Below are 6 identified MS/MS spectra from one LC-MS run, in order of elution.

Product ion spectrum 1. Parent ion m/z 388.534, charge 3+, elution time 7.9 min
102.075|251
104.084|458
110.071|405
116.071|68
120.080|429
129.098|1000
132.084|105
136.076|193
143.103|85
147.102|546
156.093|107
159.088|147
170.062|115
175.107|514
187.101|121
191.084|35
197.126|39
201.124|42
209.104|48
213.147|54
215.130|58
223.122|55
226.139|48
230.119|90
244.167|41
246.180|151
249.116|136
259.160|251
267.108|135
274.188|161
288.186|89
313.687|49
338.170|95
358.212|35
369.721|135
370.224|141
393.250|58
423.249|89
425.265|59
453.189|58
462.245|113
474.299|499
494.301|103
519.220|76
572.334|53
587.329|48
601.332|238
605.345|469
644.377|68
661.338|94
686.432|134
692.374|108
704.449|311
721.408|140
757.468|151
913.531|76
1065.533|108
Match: NM(ox)GTHITFVK
Match probability: 90%
Mods: oxidation on M2
Order not fixed by the main ion series: N1-G3, T4-I6, V9-K10
Peaks accounted for: 110.071 is imm(H), 120.080 is imm(F), 197.126 is y3(2+), 246.180 is y2, 393.250 is y3, 423.249 is y7(2+), 494.301 is y4

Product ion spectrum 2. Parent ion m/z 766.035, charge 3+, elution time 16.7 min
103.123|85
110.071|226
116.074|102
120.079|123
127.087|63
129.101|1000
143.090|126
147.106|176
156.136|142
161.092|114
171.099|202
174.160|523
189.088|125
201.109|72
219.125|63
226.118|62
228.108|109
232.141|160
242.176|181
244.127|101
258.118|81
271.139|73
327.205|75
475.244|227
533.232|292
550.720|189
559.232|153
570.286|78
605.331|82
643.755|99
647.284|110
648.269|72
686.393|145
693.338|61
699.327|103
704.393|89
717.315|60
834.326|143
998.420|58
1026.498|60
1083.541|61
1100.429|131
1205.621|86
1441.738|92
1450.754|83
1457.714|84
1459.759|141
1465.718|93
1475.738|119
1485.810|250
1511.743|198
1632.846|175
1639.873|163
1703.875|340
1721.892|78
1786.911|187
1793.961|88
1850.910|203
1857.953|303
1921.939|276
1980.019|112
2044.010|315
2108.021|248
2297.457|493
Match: STGEAM(ox)AM(ox)GERPSAALVSAAASAK
Match probability: 90%
Mods: oxidation on M6 and oxidation on M8
Order not fixed by the main ion series: S1-T2, G3-E4, G9-L16, S18-K24
Peaks accounted for: 129.101 is y1-H2O, 161.092 is a2, 189.088 is b2, 605.331 is y7, 686.393 is y8-H2O, 704.393 is y8, 1485.810 is y16, 1632.846 is y17, 1703.875 is y18, 1786.911 is y19-CH4SO, 1850.910 is y19, 1857.953 is y20-CH4SO, 1921.939 is y20, 2044.010 is y22-CH4SO, 2108.021 is y22

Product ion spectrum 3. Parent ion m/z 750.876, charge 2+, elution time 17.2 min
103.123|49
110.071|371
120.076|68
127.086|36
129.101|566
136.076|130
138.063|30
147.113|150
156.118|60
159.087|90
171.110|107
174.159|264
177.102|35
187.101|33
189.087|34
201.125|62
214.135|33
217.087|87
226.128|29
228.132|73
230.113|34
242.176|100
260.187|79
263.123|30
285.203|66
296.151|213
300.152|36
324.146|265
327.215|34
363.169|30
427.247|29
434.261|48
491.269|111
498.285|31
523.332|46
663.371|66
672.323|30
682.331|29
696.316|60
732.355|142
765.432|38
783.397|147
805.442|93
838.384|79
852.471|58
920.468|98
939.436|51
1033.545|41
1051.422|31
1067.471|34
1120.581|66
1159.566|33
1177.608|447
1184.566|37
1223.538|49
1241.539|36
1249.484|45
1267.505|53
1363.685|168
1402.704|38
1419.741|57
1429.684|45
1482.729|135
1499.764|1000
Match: HWGSLDAATQSSIK
Match probability: 90%
Close rivals: HWGSLDAATQTSVK (prob. 5%)
Different peptides fit this precursor.
Mods: none
Order not fixed by the main ion series: S11-I13
Peaks accounted for, assuming the first: 110.071 is imm(H), 129.101 is y1-H2O, 147.113 is y1, 296.151 is a2, 324.146 is b2, 434.261 is y4, 663.371 is y6, 696.316 is b6, 805.442 is y8, 838.384 is b8, 920.468 is y9, 939.436 is b9, 1033.545 is y10, 1120.581 is y11, 1177.608 is y12, 1223.538 is b12-H2O, 1363.685 is y13

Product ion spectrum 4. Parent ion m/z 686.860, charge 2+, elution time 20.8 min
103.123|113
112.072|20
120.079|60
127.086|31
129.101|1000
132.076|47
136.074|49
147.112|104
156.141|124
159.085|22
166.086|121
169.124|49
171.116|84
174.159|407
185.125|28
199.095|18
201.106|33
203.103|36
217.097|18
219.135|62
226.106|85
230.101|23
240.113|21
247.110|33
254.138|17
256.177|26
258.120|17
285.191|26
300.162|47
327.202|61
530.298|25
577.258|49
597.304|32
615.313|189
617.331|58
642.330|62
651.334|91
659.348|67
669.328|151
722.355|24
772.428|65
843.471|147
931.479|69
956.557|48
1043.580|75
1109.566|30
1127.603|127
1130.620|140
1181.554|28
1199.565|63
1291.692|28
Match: NQSSLAIENQLR
Match probability: 90%
Mods: none
Order not fixed by the main ion series: N1-Q2, N9-R12
Peaks accounted for: 530.298 is y4, 642.330 is y5-NH3, 659.348 is y5, 772.428 is y6, 843.471 is y7, 956.557 is y8, 1043.580 is y9, 1130.620 is y10

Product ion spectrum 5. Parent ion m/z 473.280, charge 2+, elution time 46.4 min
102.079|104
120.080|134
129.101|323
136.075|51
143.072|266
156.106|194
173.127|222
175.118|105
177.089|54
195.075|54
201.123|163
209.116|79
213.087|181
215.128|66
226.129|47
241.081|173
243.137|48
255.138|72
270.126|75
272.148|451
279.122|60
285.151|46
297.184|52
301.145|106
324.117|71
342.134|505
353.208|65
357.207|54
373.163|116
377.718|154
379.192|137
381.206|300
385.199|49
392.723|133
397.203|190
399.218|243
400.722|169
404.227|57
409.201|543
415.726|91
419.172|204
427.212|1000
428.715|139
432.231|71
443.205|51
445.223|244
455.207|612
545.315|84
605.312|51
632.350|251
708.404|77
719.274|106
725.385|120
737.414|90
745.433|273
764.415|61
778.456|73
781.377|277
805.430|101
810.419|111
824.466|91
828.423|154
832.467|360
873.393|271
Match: ISLSIAWR
Match probability: 90%
Mods: none
Order not fixed by the main ion series: A6-W7
Peaks accounted for: 173.127 is a2, 175.118 is y1, 201.123 is b2, 432.231 is y3, 545.315 is y4, 632.350 is y5, 745.433 is y6, 832.467 is y7

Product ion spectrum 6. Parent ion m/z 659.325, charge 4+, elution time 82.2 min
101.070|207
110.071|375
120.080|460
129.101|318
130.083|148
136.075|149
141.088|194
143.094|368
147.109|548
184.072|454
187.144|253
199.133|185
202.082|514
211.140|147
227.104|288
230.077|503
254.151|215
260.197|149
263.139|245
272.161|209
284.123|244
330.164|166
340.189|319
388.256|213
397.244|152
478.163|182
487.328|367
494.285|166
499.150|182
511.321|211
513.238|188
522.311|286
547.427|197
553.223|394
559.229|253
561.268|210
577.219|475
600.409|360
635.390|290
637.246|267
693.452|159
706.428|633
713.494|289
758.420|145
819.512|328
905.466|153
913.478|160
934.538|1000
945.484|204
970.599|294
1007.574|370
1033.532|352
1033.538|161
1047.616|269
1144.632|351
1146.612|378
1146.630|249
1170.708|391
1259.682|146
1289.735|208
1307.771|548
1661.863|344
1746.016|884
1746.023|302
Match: GSM(ox)ADVPADLM(ox)EQIHGLETLFTVK
Match probability: 90%
Mods: oxidation on M3 and oxidation on M11
Order not fixed by the main ion series: G1-D5, P7-A8, D9-L10, M11-I14, G16-K24
Peaks accounted for: 101.070 is imm(Q), 110.071 is imm(H), 120.080 is imm(F), 129.101 is y1-H2O, 478.163 is b5, 559.229 is b6-H2O, 577.219 is b6, 945.484 is y16(2+), 1007.574 is y9, 1144.632 is y10, 1661.863 is y14
Likely also present: NDPELVHSIEQLLVQIK [z=3] - 230.077 is b2, 260.197 is y2, 388.256 is y3, 600.409 is y5, 713.494 is y6, 1170.708 is y10, 1307.771 is y11, 1746.016 is y15

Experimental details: The peptides result from digestion with trypsin.